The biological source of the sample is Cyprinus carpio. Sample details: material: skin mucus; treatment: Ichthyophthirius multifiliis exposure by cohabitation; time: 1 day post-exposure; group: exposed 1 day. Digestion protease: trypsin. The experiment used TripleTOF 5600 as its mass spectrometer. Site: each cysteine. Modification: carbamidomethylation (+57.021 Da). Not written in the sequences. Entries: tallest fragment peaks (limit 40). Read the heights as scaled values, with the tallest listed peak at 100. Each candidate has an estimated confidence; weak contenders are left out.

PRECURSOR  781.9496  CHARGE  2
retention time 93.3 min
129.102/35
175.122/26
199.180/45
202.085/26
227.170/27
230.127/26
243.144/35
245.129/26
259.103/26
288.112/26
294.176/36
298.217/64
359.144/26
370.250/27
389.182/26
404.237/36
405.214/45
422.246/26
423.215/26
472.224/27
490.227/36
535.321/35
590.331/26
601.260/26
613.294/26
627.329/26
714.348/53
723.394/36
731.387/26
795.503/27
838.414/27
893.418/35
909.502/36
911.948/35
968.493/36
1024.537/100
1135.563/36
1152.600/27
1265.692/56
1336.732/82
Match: ILALQDNFLLQFK
Reliability: firm
Chemical formula: C75H119N17O19 | Calculated mass: 1561.8868 Da | Precursor mass error: -1.4 ppm | Intensity explained: 46% | Backbone bonds with an ion: 8 of 12 | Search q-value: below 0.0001 | Order not shown by the fragments: N7-L9, F12-K13
Explained peaks: 129.102 = y1-H2O, 199.180 = a2, 294.176 = y2, 298.217 = b3, 405.214 = y3-NH3, 422.246 = y3, 490.227 = internal-DNFL, 535.321 = y4, 909.502 = y7, 1024.537 = y8, 1135.563 = y9-NH3, 1152.600 = y9, 1265.692 = y10, 1336.732 = y11